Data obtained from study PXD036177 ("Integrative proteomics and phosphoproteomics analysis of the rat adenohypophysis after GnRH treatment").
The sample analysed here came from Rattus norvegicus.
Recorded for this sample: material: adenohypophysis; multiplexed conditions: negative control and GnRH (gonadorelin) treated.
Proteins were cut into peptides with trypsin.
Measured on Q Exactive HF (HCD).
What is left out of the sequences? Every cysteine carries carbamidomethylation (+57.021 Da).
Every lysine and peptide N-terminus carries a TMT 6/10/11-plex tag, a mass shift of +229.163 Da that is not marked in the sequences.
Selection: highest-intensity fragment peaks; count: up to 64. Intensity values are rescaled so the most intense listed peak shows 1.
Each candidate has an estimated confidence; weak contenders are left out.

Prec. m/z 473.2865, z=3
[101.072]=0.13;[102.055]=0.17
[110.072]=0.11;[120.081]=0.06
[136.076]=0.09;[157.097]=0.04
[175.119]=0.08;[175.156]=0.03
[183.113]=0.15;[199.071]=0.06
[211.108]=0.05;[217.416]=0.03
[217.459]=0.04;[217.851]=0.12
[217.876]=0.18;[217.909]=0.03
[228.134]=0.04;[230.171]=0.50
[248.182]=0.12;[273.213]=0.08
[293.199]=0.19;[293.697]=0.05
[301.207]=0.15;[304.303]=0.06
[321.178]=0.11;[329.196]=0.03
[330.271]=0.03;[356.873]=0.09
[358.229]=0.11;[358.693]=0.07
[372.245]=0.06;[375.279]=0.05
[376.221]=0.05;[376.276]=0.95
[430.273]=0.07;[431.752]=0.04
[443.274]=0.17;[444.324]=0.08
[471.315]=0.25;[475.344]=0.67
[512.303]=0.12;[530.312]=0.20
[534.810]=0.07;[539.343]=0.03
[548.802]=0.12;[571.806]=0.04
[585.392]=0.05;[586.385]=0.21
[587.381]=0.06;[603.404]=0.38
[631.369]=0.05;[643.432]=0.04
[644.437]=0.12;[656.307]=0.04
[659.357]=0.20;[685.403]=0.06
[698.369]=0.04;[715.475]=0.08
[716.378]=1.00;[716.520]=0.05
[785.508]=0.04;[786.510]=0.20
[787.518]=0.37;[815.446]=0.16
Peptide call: AAASEGVQVK
Match confidence: near certain, 99%
Other candidates: nothing close
Modifications: only the fixed ones | Formula: C56[13C]8H110N14[15N]2O19 | Error: +2.4 ppm | Cleavages seen: 8 of 9 | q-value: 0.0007 | Protein match: Methyl-CpG-binding protein 2 (Mecp2, Q00566) | Protein positions: 201-210 | Species: Rattus norvegicus | Observed mass: 1416.838 Da
Marked peaks:
376.28  y1 +K
475.34  y2 +V
603.40  y3 +Q
301.21  b1 +A
372.25  b2 +A
530.31  b4 +AS
659.36  b5 +E
716.38  b6 +G
815.45  b7 +V
585.39  y3-18
512.30  b4-18
698.37  b6-18
273.21  a1
157.10  internal GV
228.13  internal VQ
101.07  imm Q
102.06  imm E
230.17  cleaved tag